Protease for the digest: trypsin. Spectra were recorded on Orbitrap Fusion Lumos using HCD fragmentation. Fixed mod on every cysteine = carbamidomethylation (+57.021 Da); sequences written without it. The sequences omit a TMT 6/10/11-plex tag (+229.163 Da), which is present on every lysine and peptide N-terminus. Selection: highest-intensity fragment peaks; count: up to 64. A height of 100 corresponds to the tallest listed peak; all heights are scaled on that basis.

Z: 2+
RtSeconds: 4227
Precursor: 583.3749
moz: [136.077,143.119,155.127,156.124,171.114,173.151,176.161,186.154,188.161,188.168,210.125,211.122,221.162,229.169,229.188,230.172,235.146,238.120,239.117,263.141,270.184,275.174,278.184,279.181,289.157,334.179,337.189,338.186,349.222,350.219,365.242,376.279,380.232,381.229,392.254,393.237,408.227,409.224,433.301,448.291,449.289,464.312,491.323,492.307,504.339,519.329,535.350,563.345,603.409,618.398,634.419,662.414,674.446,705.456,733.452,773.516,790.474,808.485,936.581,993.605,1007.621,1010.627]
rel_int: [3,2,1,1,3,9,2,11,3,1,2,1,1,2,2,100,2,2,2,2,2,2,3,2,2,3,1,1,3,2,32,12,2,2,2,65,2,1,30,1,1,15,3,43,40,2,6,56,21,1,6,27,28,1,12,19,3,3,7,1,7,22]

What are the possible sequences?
{"YVAVAGK": "99%"}

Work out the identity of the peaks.
immonium Y at 136.08 | internal VA-CO at 143.12 | internal VA at 171.11 | intact tag at 230.17 | internal VAV at 270.18 | a1 at 365.24 | y1 at 376.28 | b1 at 393.24 | y2 at 433.30 | a2 at 464.31 | b2 at 492.31 | y3 at 504.34 | a3 at 535.35 | b3 at 563.35 | y4 at 603.41 | a4 at 634.42 | b4 at 662.41 | y5 at 674.45 | a5 at 705.46 | b5 at 733.45 | y6 at 773.52 | b6 at 790.47

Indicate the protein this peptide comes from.
Cobyrinic acid ac-diamide synthase (Dhaf_2794, B8FX99), residues 4 to 10.

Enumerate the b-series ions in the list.
b1, b2, b3, b4, b5 and b6.

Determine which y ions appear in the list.
y1, y2, y3, y4, y5 and y6.